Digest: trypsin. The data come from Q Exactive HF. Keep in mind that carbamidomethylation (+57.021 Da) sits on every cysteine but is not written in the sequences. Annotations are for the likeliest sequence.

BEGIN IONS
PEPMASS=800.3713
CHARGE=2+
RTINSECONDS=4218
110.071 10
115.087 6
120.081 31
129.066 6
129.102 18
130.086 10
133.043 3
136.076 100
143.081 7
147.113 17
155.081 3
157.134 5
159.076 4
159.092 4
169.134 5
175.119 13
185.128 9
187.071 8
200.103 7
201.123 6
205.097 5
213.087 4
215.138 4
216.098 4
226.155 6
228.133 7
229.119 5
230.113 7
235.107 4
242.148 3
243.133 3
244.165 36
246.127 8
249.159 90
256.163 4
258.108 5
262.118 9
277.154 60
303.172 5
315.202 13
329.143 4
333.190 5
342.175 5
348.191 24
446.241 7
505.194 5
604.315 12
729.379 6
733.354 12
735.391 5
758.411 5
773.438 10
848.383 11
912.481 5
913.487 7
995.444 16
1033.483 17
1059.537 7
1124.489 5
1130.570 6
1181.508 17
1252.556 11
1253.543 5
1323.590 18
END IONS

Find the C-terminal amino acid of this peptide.
Lysine (K).

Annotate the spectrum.
147.11 -> y1 | 244.17 -> y2 | 315.20 -> y3 | 446.24 -> y4 | 604.32 -> y6 | 733.35 -> y7 | 848.38 -> y8 | 995.44 -> y9 | 1124.49 -> y10 | 1181.51 -> y11 | 1252.56 -> y12 | 1323.59 -> y13 | 277.15 -> b2 | 348.19 -> b3 | 129.10 -> y1-18 | 130.09 -> y1-17 | 226.16 -> y2-18 | 249.16 -> a2 | 115.09 -> int. AA-28 | 129.07 -> int. AG | 143.08 -> int. AA | 157.13 -> int. LA-28 | 159.08 -> int. GT | 185.13 -> int. LA | 187.07 -> int. GE | 200.10 -> int. AAG | 256.16 -> int. LAA | 258.11 -> int. AGE | 329.14 -> int. AAGE | 120.08 -> imm(F) | 136.08 -> imm(Y)

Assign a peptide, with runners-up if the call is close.
YLAAGEFDEGTMAPK - very high, 99%

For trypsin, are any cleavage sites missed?
Zero missed sites.

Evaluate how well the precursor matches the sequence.
Taking 800.3716 as the calculated m/z, the error equals -0.4 ppm.

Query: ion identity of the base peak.
You are looking at imm(Y) at m/z 136.076, which corresponds to the immonium ion of tyrosine.

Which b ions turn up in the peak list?
b2 and b3.